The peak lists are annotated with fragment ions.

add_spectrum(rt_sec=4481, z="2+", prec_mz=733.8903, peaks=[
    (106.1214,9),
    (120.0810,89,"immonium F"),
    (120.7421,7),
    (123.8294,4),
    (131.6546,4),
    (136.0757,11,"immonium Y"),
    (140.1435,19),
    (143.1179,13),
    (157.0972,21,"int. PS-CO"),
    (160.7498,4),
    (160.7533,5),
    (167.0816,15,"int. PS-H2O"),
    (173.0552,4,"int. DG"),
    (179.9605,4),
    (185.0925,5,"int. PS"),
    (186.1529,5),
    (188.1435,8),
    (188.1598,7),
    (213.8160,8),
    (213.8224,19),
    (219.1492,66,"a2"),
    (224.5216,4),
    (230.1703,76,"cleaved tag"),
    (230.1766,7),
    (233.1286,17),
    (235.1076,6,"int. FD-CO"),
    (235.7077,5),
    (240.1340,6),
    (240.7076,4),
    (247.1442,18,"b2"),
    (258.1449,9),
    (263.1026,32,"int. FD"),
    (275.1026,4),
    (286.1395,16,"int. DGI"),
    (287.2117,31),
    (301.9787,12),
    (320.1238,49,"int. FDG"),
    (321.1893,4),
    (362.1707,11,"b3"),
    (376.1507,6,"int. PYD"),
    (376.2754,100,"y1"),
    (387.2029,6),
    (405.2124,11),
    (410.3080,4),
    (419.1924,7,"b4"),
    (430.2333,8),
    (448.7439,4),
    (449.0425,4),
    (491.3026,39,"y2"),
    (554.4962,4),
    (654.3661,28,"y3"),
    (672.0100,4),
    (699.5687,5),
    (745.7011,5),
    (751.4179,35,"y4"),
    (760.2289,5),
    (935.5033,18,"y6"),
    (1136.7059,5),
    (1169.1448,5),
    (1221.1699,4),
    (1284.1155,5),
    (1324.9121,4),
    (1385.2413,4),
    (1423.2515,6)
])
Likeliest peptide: VFDGIPSPYDK[+229.1629] (0.99)
Mods: a TMT 6/10/11-plex tag on K11
Calculated monoisotopic mass: 1465.7656 Da
Mass error: +0.3 ppm
Taxon: Drosophila melanogaster

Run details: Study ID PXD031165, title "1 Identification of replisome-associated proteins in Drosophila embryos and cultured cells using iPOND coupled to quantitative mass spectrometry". Biological source: Drosophila melanogaster. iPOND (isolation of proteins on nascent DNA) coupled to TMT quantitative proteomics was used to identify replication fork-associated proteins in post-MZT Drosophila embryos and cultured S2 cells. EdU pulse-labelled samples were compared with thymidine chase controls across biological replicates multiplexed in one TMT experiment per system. EdU pulse (about 10 min) or thymidine chase (30 min), formaldehyde fixation, click biotinylation, streptavidin capture; trypsin digestion, TMT10plex labelling, MudPIT LC-MS/MS on Exploris 480 (embryos) or Q Exactive HF (S2 cells), Proteome Discoverer search results. Sample conditions: material: whole embryos; time: 3-5 h after egg laying (post-MZT); extract: iPOND streptavidin pull-down of EdU-labelled nascent chromatin; multiplexed conditions: EdU pulse and thymidine chase replicates. Digested with trypsin. Note that fragmentation was by HCD.